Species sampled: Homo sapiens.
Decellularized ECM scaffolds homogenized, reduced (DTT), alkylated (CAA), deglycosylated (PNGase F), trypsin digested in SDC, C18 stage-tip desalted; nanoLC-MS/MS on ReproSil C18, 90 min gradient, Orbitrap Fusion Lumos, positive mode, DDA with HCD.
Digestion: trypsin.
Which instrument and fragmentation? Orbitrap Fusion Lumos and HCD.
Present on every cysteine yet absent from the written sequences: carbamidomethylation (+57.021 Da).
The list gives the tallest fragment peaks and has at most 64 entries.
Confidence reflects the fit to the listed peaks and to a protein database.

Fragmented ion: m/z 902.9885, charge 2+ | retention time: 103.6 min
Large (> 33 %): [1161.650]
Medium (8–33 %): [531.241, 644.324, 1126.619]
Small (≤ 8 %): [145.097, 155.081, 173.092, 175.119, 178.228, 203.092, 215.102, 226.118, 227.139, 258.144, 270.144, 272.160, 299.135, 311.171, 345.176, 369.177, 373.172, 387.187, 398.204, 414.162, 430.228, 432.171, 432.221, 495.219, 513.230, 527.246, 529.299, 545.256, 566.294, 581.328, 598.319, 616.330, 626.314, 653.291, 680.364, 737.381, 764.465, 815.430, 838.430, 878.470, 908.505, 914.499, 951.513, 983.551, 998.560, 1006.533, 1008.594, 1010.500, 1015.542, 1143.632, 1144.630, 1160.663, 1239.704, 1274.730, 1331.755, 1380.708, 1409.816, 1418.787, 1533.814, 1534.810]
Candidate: TAVDSGIPLLTN(+0.98)FQVTK - 50%; or TAVDSGIPLLTNFQ(+0.98)VTK - 45%
The fragments leave the site open.
Species: Homo sapiens
Identified fragments (best match):
145.10	a(2)+
155.08	b(2)-H2O+
173.09	b(2)+
215.10	internal-VD
258.14	internal-SGI
272.16	b(3)+
369.18	b(4)-H2O+
373.17	internal-AVDS
387.19	b(4)+
513.23	b(6)-H2O+
531.24	b(6)+
581.33	y(10)++
616.33	a(7)+
626.31	b(7)-H2O+
644.32	b(7)+
737.38	y(6)+
838.43	y(7)+
951.51	y(8)+
1143.63	y(10)-H2O+
1144.63	y(10)-NH3+
1161.65	y(10)+
1274.73	y(11)+
1331.76	y(12)+
1418.79	y(13)+
1533.81	y(14)+
1534.81	y(14)+ iso1